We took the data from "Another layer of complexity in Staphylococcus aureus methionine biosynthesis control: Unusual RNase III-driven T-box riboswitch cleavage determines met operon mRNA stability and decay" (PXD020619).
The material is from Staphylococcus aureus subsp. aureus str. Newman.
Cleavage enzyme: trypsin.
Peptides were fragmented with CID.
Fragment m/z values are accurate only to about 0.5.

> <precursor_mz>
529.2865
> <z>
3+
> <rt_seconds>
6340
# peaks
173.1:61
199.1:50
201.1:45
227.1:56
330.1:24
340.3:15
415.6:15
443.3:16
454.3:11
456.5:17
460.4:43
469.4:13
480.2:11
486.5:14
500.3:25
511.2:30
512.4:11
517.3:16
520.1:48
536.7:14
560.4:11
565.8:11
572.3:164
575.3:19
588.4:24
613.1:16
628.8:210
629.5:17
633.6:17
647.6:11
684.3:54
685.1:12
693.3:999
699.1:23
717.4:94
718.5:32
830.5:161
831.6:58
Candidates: {"SLELGDYFK(+8.01)EQLK(+8.01)": 0.99}
Molecular formula: C60[13C]12H112N12[15N]4O23
Theoretical neutral mass: 1584.8370 Da
Error: +0.4 ppm
Cleavages seen: 4 of 12
Species: Staphylococcus aureus
Neutral mass: 1584.838 Da
Peak labels: 173.1 a2, 201.1 b2, 330.1 b3, 500.3 b5, 572.3 y9(2+), 628.8 y10(2+), 684.3 y11-H2O(2+), 693.3 y11(2+)